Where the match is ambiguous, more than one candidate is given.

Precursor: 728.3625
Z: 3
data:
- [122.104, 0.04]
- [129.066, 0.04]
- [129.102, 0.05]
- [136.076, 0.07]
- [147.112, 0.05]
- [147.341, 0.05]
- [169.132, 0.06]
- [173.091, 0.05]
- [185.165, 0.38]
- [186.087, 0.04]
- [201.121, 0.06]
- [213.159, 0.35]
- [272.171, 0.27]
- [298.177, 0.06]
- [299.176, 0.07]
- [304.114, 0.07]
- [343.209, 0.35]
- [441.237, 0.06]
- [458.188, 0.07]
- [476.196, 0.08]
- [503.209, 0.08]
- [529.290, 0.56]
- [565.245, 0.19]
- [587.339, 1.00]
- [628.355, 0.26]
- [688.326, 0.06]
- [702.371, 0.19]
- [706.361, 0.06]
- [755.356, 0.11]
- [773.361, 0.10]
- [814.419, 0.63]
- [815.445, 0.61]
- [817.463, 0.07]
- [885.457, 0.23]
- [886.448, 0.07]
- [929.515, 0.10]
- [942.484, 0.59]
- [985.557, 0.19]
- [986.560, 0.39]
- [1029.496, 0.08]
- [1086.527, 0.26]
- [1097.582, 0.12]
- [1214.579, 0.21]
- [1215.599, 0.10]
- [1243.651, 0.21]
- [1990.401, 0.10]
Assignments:
272.171 → y2
343.209 → y3
529.290 → y4
628.355 → y5
814.419 → y7
885.457 → y8
942.484 → y9
1029.496 → y10
1086.527 → y11
1214.579 → y13
173.091 → b2
476.196 → b5
773.361 → b8
458.188 → b5-H2O
755.356 → b8-H2O
129.066 → int GA
186.087 → int GAG
201.121 → int LS
298.177 → int SPL
304.114 → int TDS
Interpretation: ATTDSPLSPVGAGSGAGEVWAPR
Probability: 0.99
Theoretical neutral mass: 2182.0655 Da; Matched intensity: 47%; Bond coverage: 13 of 22; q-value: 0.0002; From protein: Protein asunder (LOC113492016, A0A7E5V9Y0); Protein's organism: Trichoplusia ni; Measured neutral mass: 2182.066 Da

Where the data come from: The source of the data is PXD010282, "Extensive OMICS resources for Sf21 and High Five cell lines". Species in the dataset: Spodoptera frugiperda and Trichoplusia ni. Sample conditions: strain: High Five; material: cells; extract: tryptic peptides, high pH reversed-phase prefractionated; method: MaxQuant Andromeda peak list, HCD FTMS. Digestion: trypsin. Fragment m/z values are singly charged equivalents where a charge could be assigned, and as recorded otherwise.